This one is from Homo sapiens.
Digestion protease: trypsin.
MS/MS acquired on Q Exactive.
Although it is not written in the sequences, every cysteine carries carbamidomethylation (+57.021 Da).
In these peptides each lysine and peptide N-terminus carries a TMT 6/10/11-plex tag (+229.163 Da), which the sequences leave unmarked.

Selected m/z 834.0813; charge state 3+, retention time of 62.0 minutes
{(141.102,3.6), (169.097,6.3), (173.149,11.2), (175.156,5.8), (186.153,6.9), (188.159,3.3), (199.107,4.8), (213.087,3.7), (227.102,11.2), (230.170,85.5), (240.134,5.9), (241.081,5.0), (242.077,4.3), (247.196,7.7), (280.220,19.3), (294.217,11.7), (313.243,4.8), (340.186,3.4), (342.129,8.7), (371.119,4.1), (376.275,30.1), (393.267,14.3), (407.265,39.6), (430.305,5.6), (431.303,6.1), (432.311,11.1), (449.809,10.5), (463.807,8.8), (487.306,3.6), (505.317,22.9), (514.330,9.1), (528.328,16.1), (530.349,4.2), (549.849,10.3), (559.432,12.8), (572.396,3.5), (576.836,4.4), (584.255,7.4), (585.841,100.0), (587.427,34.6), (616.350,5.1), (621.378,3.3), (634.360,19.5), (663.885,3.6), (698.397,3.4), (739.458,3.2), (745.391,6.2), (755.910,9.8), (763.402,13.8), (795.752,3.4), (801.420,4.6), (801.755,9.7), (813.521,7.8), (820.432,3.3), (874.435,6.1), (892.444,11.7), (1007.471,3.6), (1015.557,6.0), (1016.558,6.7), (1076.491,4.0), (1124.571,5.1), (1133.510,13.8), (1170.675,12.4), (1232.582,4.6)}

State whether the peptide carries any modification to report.
Yes. To be listed: phosphorylation on S9.

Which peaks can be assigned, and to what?
| m/z | ion |
|---|---|
| 376.28 | y1 +K |
| 505.32 | y2 +E |
| 634.36 | y3 +E |
| 763.40 | y4 +E |
| 892.44 | y5 +E |
| 1007.47 | y6 +D |
| 587.43 | b1 +K |
| 294.22 | b1^2+ |
| 813.52 | b3 +PE |
| 407.27 | b3^2+ |
| 463.81 | b4^2+ +I |
| 528.33 | b5^2+ +E |
| 1170.68 | b6 +D |
| 585.84 | b6^2+ |
| 663.89 | b8^2+ +VG |
| 487.31 | y2-H2O |
| 616.35 | y3-H2O |
| 745.39 | y4-H2O |
| 874.44 | y5-H2O |
| 1076.49 | y7-H3PO4 |
| 1133.51 | y8-H3PO4 |
| 1232.58 | y9-H3PO4 |
| 576.84 | b6-H2O^2+ |
| 698.40 | b9-H3PO4^2+ |
| 755.91 | b10-H3PO4^2+ |
| 820.43 | b11-H3PO4^2+ |
| 559.43 | a1 |
| 801.42 | parent-H3PO4^3+ |
| 199.11 | internal-PE-CO |
| 227.10 | internal-PE |
| 340.19 | internal-PEI |
| 584.26 | internal-PEIED |
| 230.17 | intact tag |
| 801.76 | parent-H3PO4^3+ M+1 |

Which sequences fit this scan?
KPEIEDVGS[Phospho]DEEEEK
Confidence in the match: 99%

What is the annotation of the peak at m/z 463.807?
Peak at m/z 463.807, assigned b4^2+: the first 4 residues (KPEI), charge 2+.

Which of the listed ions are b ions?
b1, b3, b4, b5, b6 and b8.

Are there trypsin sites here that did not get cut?
Missed sites: 0.